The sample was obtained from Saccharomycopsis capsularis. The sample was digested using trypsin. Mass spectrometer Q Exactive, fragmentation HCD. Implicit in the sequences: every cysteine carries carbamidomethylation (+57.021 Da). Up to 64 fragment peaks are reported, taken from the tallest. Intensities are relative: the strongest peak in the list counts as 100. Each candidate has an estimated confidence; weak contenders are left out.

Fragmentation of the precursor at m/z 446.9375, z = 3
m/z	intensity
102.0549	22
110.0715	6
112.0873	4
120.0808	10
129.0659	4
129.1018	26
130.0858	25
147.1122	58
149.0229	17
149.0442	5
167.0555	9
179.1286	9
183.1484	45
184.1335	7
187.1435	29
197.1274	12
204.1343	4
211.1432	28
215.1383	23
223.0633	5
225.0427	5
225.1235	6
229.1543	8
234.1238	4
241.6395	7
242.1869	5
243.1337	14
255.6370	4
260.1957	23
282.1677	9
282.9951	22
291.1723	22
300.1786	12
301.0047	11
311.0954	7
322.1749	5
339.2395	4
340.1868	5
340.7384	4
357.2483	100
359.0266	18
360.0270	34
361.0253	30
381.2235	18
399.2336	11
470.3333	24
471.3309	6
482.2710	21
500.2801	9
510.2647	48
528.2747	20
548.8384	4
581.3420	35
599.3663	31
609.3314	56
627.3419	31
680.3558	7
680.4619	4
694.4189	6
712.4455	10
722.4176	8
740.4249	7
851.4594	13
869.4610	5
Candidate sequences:
  ELREVIELPLK: secure
Modified residues: none
Elemental formula: C61H107N15O18
Error: -0.9 ppm
Explained intensity: 64%
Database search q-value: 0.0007
Stretches of unproven order: E1-L2
Identified fragments:
102.0549	22	a1
110.0715	6	?
112.0873	4	imm(R-NH3)
120.0808	10	?
129.0659	4	?
129.1018	26	y1-H2O
130.0858	25	y1-NH3
147.1122	58	y1
149.0229	17	?
149.0442	5	?
167.0555	9	?
179.1286	9	y3^2+
183.1484	45	int(LP-CO)
184.1335	7	?
187.1435	29	?
197.1274	12	?
204.1343	4	?
211.1432	28	int(LP)
215.1383	23	a2
223.0633	5	?
225.0427	5	?
225.1235	6	b2-H2O
229.1543	8	?
234.1238	4	?
241.6395	7	?
242.1869	5	y2-H2O
243.1337	14	b2
255.6370	4	b4-H2O^2+
260.1957	23	y2
282.1677	9	?
282.9951	22	?
291.1723	22	?
300.1786	12	?
301.0047	11	?
311.0954	7	?
322.1749	5	int(ELP-H2O)
339.2395	4	y3-H2O
340.1868	5	int(ELP)
340.7384	4	?
357.2483	100	y3
359.0266	18	?
360.0270	34	?
361.0253	30	?
381.2235	18	b3-H2O
399.2336	11	b3
470.3333	24	y4
471.3309	6	?
482.2710	21	?
500.2801	9	a4
510.2647	48	b4-H2O
528.2747	20	b4
548.8384	4	y9^2+
581.3420	35	?
599.3663	31	y5
609.3314	56	b5-H2O
627.3419	31	b5
680.3558	7	?
680.4619	4	?
694.4189	6	?
712.4455	10	?
722.4176	8	b6-H2O
740.4249	7	b6
851.4594	13	b7-H2O
869.4610	5	b7